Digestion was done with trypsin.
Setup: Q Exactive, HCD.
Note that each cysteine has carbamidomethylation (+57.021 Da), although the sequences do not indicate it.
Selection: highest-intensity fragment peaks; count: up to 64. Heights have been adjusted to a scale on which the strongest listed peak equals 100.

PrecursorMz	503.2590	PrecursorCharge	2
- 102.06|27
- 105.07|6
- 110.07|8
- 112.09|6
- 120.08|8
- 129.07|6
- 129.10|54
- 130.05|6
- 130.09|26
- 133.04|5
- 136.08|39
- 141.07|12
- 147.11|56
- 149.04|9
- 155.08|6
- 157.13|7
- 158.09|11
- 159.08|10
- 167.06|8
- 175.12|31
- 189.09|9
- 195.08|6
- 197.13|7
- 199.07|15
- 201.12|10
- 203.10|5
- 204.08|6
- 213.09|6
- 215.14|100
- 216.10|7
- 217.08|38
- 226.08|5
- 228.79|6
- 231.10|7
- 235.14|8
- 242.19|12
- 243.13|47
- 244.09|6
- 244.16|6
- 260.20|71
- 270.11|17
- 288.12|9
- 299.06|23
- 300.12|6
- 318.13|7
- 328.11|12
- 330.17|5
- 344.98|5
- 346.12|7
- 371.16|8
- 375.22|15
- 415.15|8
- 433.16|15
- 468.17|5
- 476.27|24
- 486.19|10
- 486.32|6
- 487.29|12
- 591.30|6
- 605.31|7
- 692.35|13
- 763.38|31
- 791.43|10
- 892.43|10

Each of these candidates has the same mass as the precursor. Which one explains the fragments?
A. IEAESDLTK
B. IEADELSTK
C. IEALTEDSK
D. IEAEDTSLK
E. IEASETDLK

E, that is, IEASETDLK.

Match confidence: 0.99
Peak identities: y1 +K 147.11, y2 +L 260.20, y3 +D 375.22, y4 +T 476.27, y5 +E 605.31, y6 +S 692.35, y7 +A 763.38, y8 +E 892.43, b2 +IE 243.13, y1-18 129.10, y1-17 130.09, y2-18 242.19, a2 215.14, internal-AS-18 141.07, internal-AS 159.08, internal-SE-28 189.09, internal-SE-18 199.07, internal-ET-28 203.10, internal-ET-18 213.09, internal-SE 217.08, internal-ET 231.10, internal-EAS-18 270.11, internal-EAS 288.12, internal-SET-18 300.12, internal-SET 318.13, internal-ETD-18 328.11, internal-TDL 330.17, internal-ETD 346.12, internal-SETD 433.16, immonium E 102.06